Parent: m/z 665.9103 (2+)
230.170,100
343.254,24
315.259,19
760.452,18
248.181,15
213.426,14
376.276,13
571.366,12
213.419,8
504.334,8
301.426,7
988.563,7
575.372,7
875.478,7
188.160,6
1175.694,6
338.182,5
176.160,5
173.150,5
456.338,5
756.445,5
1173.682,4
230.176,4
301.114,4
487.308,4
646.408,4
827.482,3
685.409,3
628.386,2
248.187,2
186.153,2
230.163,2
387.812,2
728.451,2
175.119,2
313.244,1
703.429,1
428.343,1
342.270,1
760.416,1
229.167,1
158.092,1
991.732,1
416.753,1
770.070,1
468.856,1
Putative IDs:
#1 (tmt)-IIDGGAAQK(tmt) (confidence 99%)
Bond coverage: 8 of 8; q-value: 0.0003; From protein: Disks large homolog 2 (Dlg2, Q91XM9); Protein's organism: Mus musculus; Precursor neutral mass: 1329.806 Da; Residues whose order the peaks leave open: none
What each peak is:
230.170 cleaved tag
301.114 internal DGGA
315.259 a1+
343.254 b1+
376.276 y1+
428.343 a2+
456.338 b2+
487.308 y2-NH3+
504.334 y2+
571.366 b3+
575.372 y3+
628.386 b4+
646.408 y4+
685.409 b5+
703.429 y5+
728.451 a6+
756.445 b6+
760.452 y6+
827.482 b7+
875.478 y7+
988.563 y8+

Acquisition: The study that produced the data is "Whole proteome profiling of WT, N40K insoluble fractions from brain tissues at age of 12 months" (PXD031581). The sample under study is from Mus musculus. Proteins were cut into peptides with trypsin. Acquisition: HCD on Q Exactive HF.